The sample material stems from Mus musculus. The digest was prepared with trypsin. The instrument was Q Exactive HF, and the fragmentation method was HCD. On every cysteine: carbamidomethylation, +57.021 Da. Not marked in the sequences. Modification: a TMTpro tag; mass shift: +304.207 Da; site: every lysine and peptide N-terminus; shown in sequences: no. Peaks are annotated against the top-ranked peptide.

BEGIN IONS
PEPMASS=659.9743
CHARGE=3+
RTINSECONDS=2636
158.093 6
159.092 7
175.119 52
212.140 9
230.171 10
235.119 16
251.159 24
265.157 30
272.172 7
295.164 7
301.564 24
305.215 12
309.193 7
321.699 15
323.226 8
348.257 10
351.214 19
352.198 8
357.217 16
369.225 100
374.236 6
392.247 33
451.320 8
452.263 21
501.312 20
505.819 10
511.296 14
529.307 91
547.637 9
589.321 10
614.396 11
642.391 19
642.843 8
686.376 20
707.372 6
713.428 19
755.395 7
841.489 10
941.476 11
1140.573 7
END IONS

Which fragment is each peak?
158.093 y1-NH3
159.092 W immonium
175.119 y1
235.119 int PH
265.157 b2++
272.172 y2
295.164 y5-H3PO4++
305.215 tag ion
321.699 b3++
351.214 y3-H2O
352.198 y3-NH3
357.217 b4++
369.225 y3
392.247 b1
452.263 y4-H3PO4
501.312 a2
511.296 b2-H2O
529.307 b2
589.321 y5-H3PO4
614.396 a3
642.391 b3
686.376 y6-H3PO4
713.428 b4
841.489 b5

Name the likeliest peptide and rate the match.
* SHIAQWS[+79.9663]PHT[+79.9663]PPR: secure

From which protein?
Interleukin-6 receptor subunit beta (Il6st, Q00560), residues 659 to 671.

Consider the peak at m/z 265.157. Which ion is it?
The identity of the m/z 265.157 peak is b2++: the first 2 residues (SH), charge 2+.

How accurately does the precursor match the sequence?
The m/z should be 659.9734 in theory, so the error is +1.3 ppm.

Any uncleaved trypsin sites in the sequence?
No missed sites.